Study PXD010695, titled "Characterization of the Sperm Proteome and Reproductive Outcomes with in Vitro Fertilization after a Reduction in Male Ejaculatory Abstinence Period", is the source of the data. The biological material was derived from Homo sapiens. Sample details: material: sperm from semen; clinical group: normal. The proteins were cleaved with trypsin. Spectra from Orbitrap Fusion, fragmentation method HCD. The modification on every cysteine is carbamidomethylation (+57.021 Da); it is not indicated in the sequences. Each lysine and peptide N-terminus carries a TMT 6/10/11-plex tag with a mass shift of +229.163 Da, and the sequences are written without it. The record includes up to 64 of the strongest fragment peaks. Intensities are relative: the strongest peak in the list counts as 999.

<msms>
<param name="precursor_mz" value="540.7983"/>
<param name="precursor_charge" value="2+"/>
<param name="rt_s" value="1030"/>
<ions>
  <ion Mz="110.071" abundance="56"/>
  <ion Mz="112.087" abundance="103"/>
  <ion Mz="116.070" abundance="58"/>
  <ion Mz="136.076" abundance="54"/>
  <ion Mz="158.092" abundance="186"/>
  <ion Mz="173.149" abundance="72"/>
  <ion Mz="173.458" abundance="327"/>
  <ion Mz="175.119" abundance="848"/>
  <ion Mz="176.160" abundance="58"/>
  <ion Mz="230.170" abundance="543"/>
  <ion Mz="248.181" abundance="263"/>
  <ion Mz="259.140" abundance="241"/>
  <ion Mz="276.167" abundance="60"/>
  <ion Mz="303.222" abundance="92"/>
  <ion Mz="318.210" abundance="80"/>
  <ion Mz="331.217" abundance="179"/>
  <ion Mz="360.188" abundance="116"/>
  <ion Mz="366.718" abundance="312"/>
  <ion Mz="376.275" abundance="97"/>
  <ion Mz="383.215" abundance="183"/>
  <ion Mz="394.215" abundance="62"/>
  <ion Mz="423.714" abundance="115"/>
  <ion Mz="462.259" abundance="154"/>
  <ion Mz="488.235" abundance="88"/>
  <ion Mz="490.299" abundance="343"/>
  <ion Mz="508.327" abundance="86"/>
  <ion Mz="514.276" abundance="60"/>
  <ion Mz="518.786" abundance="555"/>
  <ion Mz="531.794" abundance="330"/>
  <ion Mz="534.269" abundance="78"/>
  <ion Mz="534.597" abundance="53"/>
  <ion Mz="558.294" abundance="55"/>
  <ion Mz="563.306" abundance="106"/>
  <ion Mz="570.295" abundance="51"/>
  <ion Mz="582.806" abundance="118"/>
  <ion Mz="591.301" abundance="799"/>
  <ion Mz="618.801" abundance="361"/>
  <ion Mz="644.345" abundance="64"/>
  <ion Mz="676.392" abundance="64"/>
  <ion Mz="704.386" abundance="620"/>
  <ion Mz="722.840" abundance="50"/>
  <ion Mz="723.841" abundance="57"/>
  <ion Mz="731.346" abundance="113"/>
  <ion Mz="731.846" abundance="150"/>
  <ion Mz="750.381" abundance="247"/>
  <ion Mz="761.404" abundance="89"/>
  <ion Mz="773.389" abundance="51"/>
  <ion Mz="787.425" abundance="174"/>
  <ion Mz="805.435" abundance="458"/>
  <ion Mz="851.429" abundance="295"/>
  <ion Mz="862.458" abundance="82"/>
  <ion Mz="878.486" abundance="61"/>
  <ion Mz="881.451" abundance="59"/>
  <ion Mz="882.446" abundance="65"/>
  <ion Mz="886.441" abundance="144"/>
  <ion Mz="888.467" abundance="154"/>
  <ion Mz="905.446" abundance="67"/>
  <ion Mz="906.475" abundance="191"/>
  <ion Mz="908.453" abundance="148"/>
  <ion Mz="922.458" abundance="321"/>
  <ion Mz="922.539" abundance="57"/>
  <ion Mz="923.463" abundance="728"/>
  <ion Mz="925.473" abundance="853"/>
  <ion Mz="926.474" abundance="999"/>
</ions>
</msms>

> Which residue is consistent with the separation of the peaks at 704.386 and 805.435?
Difference 101.049, in line with threonine (T) (residue mass 101.048).

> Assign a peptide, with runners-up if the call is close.
TMELTTR
Conf.: 99%

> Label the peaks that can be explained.
112.087 R-NH3 immonium; 158.092 y1-NH3; 175.119 y1; 230.170 cleaved tag; 259.140 y2-NH3; 276.167 y2; 303.222 a1; 331.217 b1; 360.188 y3-NH3; 462.259 b2; 490.299 y4; 531.794 p-H2O^2+; 563.306 a3; 591.301 b3; 676.392 a4; 704.386 b4; 750.381 y6; 787.425 b5-H2O; 805.435 b5; 878.486 a6; 888.467 b6-H2O; 906.475 b6

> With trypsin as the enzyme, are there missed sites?
No.

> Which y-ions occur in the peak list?
y1, y2, y4 and y6.